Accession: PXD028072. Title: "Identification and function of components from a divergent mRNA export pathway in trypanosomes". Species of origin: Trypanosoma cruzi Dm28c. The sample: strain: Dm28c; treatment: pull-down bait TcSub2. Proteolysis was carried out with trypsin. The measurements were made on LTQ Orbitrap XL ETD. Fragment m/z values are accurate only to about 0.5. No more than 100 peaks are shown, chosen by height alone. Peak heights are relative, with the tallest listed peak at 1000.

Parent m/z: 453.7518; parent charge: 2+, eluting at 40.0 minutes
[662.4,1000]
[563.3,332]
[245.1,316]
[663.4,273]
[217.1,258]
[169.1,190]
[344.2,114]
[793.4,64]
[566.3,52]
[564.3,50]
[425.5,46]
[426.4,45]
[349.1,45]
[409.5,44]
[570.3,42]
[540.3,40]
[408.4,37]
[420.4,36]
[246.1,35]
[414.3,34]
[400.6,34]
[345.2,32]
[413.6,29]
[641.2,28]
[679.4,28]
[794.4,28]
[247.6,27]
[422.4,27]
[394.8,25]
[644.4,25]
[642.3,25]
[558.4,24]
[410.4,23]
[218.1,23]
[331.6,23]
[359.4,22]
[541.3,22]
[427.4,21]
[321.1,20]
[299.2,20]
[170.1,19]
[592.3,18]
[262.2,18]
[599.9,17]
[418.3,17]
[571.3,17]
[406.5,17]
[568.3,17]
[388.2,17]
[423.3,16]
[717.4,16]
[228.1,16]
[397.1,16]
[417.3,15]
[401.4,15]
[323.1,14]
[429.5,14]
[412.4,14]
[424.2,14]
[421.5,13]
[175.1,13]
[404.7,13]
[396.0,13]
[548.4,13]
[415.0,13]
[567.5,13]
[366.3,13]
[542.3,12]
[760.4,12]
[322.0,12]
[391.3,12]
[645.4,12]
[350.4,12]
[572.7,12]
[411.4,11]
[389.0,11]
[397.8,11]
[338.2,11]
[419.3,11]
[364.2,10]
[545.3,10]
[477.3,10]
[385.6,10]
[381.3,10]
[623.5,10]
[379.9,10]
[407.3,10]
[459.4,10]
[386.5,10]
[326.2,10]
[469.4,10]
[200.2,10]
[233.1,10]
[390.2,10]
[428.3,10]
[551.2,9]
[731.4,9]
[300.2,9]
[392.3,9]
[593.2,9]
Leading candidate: LMVLTSDK, 0.99
Modified residues: none
Calculated mass: 905.4892 Da
Precursor error: -0.2 ppm
Matched intensity: 59%
Bond coverage: 4 of 7
Matched peaks: a2 217.1, b2 245.1, b3 344.2, y3 349.1, b5-18 540.3, b5 558.4, y5 563.3, y5 M+1 564.3, y6-18 644.4, y6 662.4, y6 M+1 663.4, y7 793.4, y7 M+1 794.4